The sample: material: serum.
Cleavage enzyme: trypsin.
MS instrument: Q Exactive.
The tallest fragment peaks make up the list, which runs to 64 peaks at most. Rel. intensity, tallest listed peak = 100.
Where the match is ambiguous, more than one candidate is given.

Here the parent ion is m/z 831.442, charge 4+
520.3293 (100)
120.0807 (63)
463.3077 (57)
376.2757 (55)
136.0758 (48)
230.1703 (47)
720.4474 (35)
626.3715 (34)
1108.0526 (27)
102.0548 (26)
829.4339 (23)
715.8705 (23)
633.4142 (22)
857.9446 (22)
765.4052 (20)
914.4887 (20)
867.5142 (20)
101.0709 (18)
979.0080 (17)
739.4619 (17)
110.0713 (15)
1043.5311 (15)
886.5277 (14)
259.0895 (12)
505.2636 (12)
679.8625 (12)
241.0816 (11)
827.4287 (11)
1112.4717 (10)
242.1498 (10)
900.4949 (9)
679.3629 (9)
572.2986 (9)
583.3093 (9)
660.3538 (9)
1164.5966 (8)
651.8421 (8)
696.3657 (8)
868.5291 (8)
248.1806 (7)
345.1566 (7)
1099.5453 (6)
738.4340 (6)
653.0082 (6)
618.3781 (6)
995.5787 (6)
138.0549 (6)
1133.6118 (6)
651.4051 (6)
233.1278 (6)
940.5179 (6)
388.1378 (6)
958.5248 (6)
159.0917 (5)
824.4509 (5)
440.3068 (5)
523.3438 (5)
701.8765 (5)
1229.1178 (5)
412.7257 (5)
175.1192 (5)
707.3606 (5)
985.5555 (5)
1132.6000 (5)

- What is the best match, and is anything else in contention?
  1) [+229.1629]-SHELQLNNHQVQGLEEELQFSLGSK[+229.1629] (high)

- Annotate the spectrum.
  101.0709	imm Q
102.0548	imm E
110.0713	imm H
120.0807	imm F
230.1703	tag ion
242.1498	int LQ
376.2757	y1
388.1378	int EEE
412.7257	b5²⁺
463.3077	y2
520.3293	y3
572.2986	b13³⁺
583.3093	b3
633.4142	y4
651.8421	b9²⁺
653.0082	b15³⁺
707.3606	b10-NH3²⁺
715.8705	b10²⁺
720.4474	y5
765.4052	b11²⁺
824.4509	b5
829.4339	b12²⁺
857.9446	b13²⁺
867.5142	y6
914.4887	b14²⁺
979.0080	b15²⁺
995.5787	y7
1043.5311	b16²⁺
1099.5453	b17-NH3²⁺
1108.0526	b17²⁺
1164.5966	b18²⁺

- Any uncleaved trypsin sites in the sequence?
  The peptide contains none.